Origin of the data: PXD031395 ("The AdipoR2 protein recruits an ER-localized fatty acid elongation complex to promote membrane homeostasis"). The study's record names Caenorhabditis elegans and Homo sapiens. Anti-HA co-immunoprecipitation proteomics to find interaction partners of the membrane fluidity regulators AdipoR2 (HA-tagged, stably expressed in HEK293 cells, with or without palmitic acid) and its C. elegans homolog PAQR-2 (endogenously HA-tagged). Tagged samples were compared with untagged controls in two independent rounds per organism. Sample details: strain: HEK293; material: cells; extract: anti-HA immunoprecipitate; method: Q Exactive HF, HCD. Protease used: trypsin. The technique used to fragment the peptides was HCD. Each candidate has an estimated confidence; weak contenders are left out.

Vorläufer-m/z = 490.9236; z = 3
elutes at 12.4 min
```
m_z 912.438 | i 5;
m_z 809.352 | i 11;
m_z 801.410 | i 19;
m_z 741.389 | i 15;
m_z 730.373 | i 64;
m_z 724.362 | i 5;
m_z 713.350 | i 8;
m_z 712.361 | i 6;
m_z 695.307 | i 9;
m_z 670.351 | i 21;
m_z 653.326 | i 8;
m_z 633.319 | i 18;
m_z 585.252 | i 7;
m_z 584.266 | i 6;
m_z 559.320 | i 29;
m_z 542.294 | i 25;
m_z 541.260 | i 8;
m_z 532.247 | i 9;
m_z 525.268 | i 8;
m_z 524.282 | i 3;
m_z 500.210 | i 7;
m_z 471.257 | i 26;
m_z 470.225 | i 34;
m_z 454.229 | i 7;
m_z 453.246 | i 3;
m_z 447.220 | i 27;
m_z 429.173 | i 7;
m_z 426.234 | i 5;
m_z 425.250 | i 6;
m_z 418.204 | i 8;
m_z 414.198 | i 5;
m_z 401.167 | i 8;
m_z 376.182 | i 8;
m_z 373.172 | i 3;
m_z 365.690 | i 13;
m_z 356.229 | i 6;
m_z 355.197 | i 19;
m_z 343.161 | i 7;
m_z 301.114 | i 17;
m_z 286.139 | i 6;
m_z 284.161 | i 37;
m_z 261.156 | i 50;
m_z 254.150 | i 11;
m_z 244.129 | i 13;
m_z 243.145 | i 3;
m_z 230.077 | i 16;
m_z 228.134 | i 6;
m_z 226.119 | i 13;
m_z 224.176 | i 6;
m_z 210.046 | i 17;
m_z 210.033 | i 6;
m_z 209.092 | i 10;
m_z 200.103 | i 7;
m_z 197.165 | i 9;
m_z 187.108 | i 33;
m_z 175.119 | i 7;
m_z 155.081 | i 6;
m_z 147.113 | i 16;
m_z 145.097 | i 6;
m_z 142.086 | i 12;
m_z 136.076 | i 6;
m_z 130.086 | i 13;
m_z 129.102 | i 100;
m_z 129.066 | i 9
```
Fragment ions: 129.102 [y1-H2O], 130.086 [y1-NH3], 147.113 [y1], 200.103 [internal AQ], 224.176 [b2-H2O], 228.134 [internal LN], 230.077 [internal ND], 243.145 [y2-H2O], 244.129 [y2-NH3], 261.156 [y2], 284.161 [internal PK[Carboxymethyl]], 301.114 [internal NDA], 343.161 [internal LND], 355.197 [internal APK[Carboxymethyl]], 356.229 [b3], 365.690 [y6 2+], 373.172 [internal K[Carboxymethyl]AD], 376.182 [y3], 414.198 [internal LNDA], 426.234 [internal APK[Carboxymethyl]A], 429.173 [internal NDAQ], 447.220 [y4], 453.246 [b4-H2O], 454.229 [b4-NH3], 470.225 [internal PK[Carboxymethyl]AD], 471.257 [b4], 524.282 [b5-H2O], 525.268 [b5-NH3], 542.294 [b5], 584.266 [internal PK[Carboxymethyl]ADN], 633.319 [y5], 653.326 [b6-NH3], 670.351 [b6], 712.361 [y6-H2O], 713.350 [y6-NH3], 724.362 [b7-NH3], 730.373 [y6], 741.389 [b7], 801.410 [y7], 912.438 [y8-NH3]
Peptide matches:
1. KLNDAQAPK[Carboxymethyl]ADNK (confidence 75%)